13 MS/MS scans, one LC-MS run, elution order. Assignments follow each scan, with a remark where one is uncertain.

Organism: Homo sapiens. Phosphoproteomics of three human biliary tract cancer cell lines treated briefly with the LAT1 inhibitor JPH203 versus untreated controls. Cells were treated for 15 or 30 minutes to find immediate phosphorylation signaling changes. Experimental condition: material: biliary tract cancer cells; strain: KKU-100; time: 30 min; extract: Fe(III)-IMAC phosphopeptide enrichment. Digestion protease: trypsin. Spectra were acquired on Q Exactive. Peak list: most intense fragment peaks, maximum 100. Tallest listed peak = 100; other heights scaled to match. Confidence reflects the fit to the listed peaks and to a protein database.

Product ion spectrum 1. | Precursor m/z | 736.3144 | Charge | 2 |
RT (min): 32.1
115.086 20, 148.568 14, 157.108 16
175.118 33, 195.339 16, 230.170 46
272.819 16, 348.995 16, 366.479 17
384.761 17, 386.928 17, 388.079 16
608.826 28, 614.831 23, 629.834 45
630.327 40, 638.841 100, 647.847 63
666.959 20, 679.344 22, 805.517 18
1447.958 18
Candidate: unidentified

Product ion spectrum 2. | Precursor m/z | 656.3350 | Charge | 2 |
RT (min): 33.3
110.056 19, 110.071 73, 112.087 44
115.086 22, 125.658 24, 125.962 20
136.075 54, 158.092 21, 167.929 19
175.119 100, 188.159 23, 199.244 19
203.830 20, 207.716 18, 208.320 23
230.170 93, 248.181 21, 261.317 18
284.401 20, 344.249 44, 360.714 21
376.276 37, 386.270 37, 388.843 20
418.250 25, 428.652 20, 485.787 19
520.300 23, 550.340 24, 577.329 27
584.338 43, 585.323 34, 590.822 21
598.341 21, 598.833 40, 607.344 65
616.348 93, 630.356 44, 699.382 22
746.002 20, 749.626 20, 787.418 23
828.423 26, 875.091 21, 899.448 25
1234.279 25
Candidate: unassigned

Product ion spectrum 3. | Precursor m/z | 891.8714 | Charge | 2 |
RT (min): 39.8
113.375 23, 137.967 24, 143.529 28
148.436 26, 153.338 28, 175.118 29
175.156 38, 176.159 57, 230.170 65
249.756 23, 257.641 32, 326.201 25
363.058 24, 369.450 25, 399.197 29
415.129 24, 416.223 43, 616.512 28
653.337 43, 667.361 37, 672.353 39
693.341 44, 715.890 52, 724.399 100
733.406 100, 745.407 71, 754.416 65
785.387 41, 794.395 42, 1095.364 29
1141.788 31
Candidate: unknown

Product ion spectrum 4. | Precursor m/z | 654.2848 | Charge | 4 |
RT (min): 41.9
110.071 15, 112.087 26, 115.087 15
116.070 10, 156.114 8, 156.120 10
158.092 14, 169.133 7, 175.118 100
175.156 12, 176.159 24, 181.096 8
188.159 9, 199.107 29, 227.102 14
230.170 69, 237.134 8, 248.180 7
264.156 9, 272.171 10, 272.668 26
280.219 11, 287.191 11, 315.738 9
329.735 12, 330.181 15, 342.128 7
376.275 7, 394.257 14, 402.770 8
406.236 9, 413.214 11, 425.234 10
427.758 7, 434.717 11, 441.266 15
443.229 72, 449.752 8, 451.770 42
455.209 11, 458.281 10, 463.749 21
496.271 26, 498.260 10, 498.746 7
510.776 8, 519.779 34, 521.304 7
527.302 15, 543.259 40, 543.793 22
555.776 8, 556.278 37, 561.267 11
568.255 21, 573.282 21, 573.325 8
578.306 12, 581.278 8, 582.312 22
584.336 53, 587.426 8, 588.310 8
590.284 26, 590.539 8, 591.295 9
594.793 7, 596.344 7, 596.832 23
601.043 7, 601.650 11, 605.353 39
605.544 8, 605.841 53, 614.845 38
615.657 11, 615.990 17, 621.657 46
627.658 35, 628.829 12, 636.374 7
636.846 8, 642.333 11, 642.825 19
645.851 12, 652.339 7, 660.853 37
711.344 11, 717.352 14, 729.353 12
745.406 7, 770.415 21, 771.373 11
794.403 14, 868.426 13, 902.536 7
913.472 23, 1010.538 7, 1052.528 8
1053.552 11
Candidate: no reliable match

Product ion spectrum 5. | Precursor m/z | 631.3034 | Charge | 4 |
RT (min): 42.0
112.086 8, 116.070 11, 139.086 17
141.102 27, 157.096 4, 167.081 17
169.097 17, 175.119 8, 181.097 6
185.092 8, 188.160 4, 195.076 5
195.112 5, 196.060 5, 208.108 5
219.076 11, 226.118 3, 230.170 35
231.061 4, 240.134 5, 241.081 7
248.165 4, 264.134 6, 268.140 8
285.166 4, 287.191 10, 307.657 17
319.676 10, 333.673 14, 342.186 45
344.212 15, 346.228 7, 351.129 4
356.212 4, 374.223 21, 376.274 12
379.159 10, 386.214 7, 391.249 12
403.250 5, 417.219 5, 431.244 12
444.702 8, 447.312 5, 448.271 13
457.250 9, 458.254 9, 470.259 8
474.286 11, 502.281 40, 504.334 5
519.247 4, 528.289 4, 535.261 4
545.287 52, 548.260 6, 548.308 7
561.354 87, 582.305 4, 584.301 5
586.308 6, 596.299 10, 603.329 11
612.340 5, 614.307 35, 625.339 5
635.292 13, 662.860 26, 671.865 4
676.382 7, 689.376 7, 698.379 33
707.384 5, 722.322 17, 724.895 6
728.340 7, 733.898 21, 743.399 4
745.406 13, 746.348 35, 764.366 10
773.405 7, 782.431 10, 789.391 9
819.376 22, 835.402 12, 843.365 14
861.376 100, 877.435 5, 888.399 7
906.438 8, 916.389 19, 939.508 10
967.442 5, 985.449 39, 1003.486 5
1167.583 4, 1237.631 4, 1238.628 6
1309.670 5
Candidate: unknown

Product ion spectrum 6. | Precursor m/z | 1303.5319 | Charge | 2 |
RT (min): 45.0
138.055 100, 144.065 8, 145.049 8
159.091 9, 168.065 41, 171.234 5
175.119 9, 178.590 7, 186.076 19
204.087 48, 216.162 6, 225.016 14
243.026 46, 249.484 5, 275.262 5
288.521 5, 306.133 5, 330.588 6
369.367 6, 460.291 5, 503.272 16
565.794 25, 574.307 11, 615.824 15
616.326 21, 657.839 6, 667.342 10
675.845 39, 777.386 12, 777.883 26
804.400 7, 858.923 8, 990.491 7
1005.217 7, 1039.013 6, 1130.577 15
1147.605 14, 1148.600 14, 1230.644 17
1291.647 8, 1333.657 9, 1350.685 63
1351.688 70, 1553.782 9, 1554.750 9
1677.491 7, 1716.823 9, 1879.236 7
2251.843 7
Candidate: unidentified

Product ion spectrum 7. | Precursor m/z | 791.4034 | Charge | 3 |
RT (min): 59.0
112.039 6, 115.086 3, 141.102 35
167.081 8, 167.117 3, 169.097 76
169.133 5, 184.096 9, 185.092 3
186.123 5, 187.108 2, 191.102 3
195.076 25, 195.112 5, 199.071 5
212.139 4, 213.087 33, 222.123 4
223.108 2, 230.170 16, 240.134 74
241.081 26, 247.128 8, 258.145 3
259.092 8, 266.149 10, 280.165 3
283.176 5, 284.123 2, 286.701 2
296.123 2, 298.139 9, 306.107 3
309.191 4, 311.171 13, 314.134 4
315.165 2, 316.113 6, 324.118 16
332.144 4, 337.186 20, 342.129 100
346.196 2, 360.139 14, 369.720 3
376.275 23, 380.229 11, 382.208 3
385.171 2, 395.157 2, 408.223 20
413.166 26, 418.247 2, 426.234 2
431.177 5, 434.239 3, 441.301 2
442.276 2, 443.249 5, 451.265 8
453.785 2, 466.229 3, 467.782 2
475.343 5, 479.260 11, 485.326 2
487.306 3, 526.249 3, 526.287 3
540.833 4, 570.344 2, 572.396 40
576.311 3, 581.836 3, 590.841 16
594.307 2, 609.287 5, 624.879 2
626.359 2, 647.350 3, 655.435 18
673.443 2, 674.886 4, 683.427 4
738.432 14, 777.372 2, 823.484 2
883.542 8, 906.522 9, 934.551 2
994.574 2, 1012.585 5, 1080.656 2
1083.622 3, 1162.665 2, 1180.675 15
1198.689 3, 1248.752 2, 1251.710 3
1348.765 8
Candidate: no reliable match

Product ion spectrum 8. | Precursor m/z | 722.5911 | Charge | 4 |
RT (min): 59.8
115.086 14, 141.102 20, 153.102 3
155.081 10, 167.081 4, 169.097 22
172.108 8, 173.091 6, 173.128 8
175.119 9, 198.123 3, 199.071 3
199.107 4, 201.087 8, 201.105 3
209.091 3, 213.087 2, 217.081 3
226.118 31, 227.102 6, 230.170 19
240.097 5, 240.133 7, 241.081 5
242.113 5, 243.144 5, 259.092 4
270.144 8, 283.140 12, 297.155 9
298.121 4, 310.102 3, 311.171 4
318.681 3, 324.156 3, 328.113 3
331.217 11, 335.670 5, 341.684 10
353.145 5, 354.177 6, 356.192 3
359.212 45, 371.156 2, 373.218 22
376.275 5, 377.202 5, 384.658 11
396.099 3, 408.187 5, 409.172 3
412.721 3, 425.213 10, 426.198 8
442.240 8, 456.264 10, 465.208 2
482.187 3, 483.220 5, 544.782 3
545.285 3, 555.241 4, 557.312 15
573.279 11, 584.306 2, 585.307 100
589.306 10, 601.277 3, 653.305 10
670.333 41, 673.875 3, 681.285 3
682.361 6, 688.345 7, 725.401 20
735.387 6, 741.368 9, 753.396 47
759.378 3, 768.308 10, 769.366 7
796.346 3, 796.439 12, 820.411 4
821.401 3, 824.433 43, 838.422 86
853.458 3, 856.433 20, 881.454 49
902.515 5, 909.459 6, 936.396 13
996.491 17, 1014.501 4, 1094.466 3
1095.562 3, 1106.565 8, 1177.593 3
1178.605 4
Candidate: (tmt)-EPEPAAGPQAEESATVSAPAPMS(ph)PTR [confident, 99%]
Precursor mass error: +1.5 ppm | Order taken from the database: P8-Q9, E11-V16, S17-A18, P19-A20, P21-S23, P24-T25
Ions assigned: y1 175.119, y3 373.218, y6 768.308, y6^2 384.658, y8 936.396, y10 1094.466, b1 359.212, b2 456.264, b3 585.307, b4 682.361, b5 753.396, b6 824.433, b7 881.454, b9 1106.565, b10 1177.593, y3-NH3 356.192, y4-H3PO4 442.240, y5-H3PO4 573.279, y6-H3PO4 670.333, y6-H3PO4^2 335.670, y7-H3PO4 741.368, y8-H3PO4 838.422, y9-H3PO4 909.459, y10-H3PO4 996.491, y11-H3PO4 1095.562, b5-H2O 735.387, a1 331.217, a3 557.312, a5 725.401, a6 796.439, a7 853.458, int PA-CO 141.102, int GP 155.081, int PA 169.097, int AT 173.091, int PQ-CO 198.123, int ES-H2O 199.071, int PT 199.107, int AE 201.087, int PE-H2O 209.091, int ES 217.081, int PQ 226.118, int PE 227.102, int PAA 240.133, int EE-H2O 241.081, int EE 259.092, int GPQ 283.140, int PQA 297.155, int PEP 324.156, int AGPQ 354.177, int PMS(ph) 396.099, int PQAE 426.198, int PQAEE 555.241, intact tag 230.170, b10+i 1178.605

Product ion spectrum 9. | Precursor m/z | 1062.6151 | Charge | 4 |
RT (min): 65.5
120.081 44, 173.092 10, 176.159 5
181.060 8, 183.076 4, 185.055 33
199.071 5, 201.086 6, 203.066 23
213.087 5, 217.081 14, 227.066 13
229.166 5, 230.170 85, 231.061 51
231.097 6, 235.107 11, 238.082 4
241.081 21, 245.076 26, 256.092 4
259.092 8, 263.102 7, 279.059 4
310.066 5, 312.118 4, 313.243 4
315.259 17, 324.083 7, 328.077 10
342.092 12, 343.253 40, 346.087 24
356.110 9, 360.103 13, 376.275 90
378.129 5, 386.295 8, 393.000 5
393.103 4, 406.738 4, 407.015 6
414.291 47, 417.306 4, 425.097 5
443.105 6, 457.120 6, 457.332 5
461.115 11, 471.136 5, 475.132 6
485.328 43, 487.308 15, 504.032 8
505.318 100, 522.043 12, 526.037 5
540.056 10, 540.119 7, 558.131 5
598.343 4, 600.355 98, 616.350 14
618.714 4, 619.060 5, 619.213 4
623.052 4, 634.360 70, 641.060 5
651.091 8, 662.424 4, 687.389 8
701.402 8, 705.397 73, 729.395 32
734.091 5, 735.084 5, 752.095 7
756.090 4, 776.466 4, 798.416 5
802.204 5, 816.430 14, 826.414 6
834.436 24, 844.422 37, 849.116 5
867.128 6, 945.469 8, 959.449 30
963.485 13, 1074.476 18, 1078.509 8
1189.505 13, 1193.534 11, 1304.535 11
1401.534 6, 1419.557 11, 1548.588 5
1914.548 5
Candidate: none found

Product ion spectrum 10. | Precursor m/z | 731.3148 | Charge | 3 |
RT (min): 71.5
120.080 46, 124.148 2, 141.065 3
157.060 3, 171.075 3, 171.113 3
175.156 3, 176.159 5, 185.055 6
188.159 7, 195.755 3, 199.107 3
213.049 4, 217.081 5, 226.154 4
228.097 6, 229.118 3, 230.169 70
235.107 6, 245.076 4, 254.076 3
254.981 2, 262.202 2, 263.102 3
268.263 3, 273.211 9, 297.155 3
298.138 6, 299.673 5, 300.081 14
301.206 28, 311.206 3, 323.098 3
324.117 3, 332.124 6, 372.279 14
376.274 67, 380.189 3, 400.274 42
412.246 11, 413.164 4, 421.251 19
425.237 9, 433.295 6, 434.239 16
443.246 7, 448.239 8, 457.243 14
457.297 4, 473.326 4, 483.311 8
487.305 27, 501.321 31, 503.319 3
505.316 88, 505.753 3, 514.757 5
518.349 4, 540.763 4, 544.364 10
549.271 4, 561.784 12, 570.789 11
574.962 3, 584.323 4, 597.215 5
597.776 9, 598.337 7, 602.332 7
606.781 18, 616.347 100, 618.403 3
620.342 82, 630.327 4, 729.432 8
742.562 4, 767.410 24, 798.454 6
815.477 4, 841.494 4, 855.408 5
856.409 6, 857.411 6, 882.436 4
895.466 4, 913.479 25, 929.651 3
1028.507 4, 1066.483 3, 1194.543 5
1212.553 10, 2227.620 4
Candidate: unknown

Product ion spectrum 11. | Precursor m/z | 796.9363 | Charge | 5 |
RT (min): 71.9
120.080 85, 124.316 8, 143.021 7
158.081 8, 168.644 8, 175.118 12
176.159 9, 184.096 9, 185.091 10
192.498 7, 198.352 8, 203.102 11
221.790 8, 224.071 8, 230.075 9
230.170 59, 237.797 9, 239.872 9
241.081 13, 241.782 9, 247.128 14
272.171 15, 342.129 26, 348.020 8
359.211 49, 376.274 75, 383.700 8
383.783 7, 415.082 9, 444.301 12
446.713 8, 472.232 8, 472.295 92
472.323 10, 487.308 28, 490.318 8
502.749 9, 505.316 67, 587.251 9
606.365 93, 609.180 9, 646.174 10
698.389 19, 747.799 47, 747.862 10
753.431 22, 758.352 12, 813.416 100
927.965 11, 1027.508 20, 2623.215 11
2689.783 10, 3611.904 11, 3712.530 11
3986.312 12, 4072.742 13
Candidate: (tmt)-EIPEDVDM(ox)EEEK(tmt)ES(ph)EDS(ph)DEENDFTEK(tmt) [fairly confident, 90%]
Precursor mass error: -0.3 ppm | Order taken from the database: P3-E4, V6-D7, M8-D22
Ions assigned: y1 376.274, y2 505.316, y3 606.365, y4 753.431, b1 359.211, b2 472.295, b4 698.389, b5 813.416, b7 1027.508, y2-H2O 487.308, a2 444.301, int ND 230.075, int PED 342.129, immonium F 120.080, intact tag 230.170

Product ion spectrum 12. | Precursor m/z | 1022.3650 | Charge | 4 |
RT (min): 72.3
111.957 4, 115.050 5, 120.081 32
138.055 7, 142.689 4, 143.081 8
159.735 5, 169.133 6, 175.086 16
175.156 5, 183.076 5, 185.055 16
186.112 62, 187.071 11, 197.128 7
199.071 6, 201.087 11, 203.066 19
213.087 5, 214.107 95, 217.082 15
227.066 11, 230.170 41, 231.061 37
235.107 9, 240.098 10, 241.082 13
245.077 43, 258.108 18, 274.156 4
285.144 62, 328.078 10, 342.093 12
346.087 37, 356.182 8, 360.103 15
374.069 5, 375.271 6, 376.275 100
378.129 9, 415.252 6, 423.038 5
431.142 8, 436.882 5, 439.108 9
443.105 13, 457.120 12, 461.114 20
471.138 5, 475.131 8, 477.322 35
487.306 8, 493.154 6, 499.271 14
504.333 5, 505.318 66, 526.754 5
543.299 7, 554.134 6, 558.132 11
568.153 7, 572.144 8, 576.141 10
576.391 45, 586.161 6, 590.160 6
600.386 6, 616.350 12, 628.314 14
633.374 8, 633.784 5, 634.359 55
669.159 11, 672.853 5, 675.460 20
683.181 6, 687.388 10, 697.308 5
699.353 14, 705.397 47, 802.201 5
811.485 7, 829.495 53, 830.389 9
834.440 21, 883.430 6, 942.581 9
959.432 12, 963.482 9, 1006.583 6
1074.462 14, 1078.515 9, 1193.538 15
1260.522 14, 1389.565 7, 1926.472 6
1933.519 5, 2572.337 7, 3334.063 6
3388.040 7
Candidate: no confident match

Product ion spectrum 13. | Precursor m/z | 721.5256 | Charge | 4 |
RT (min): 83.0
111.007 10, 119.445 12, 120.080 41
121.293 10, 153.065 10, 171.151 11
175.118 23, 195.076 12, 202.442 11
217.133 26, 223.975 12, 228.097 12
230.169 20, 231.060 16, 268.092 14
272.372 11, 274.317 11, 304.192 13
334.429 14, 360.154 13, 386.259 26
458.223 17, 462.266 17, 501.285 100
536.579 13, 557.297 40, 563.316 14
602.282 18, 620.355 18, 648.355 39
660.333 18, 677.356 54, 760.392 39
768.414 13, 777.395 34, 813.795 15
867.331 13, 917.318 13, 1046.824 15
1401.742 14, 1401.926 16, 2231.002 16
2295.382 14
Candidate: (tmt)-GVDFES(ph)S(ph)EDDDDDPFM(ox)NTSSLR [fairly confident, 90%]
Precursor mass error: +0.5 ppm | Order taken from the database: G1-V2, S6-M16, S19-L21
Ions assigned: y1 175.118, y4 462.266, y5 563.316, y6 677.356, b2 386.259, b3 501.285, b4 648.355, b5 777.395, y6-NH3 660.333, y7-CH4SO 760.392, a4 620.355, int DD 231.060, int DPF 360.154, immonium F 120.080, intact tag 230.169